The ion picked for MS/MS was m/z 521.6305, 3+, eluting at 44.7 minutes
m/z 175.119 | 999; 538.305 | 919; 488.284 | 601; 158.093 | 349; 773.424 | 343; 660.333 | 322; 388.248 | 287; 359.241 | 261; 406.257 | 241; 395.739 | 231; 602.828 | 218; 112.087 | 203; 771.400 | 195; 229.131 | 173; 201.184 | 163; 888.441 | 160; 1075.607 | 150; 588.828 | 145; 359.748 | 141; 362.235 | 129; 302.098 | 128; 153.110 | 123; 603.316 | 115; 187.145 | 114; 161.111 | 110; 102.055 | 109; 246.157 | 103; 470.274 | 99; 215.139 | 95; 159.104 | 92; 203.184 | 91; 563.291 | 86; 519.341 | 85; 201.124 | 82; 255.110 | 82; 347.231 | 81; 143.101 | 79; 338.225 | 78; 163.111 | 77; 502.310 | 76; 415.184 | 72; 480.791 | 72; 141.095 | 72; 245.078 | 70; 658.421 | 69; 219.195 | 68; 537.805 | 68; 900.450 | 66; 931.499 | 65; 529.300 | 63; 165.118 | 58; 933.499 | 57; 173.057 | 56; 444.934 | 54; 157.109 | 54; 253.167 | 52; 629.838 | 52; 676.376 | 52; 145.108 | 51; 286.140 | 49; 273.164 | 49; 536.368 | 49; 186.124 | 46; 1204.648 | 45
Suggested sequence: [iTRAQ8plex]-TLRDLGDELAR
Match probability: 99%
Molecular formula: C59[13C]7H115N20[15N]O22 | Calculated mass: 1561.8731 Da | Mass error: -2.2 ppm | Bond coverage: 10 of 10 | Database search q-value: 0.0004 | Source protein: Misato mitochondrial distribution and morphology regulator 1 (Msto1, A0A8I6AIT8) | Neutral mass: 1561.870 Da | Order taken from the database: none
Ions assigned:
102.055  imm E
112.087  imm R-NH3
157.109  y(1)-H2O
158.093  y(1)-NH3
173.057  int GD
175.119  y(1)
229.131  y(2)-NH3
245.078  int DE
246.157  y(2)
286.140  int DLG
302.098  int GDE
338.225  b(3)(2+)
359.241  y(3)
395.739  b(4)(2+)
406.257  b(1)
415.184  int LGDE
470.274  y(4)-H2O
480.791  b(6)(2+)
488.284  y(4)
519.341  b(2)
529.300  b(7)-H2O(2+)
538.305  b(7)(2+)
602.828  b(8)(2+)
603.316  y(5)
658.421  b(3)-NH3
660.333  y(6)
773.424  y(7)
888.441  y(8)
1075.607  b(7)
1204.648  b(8)

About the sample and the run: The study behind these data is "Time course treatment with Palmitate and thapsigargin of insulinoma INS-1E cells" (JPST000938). Sample origin: Rattus rattus. Sample details: material: INS-1E insulinoma cells; strain: INS-1E. The digestion used trypsin. Acquired on LTQ Orbitrap Velos with HCD.